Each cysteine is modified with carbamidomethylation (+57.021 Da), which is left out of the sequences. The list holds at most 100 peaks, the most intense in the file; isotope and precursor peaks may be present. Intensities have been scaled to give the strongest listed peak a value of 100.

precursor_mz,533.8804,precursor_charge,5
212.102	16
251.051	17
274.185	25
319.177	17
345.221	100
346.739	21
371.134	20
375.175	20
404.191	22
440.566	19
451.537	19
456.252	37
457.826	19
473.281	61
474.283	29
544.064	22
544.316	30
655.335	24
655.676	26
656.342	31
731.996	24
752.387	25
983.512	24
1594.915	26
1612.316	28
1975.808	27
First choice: MTSPSRRPIPCKLEPGGGAEAQAVR
Estimated confidence: tentative, 60%
Precursor neutral mass: 2664.366 Da
Identified fragments: internal PGG = 212.102 | y2 = 274.185 | y3 = 345.221 | y4-NH3 = 456.252 | y4 = 473.281 | y4 isotope = 474.283 | y5 = 544.316 | y6-NH3 = 656.342

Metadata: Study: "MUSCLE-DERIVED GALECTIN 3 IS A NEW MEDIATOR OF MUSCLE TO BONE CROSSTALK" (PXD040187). Sample species: Mus musculus. The proteins were cleaved with trypsin. Spectrometer: Q Exactive.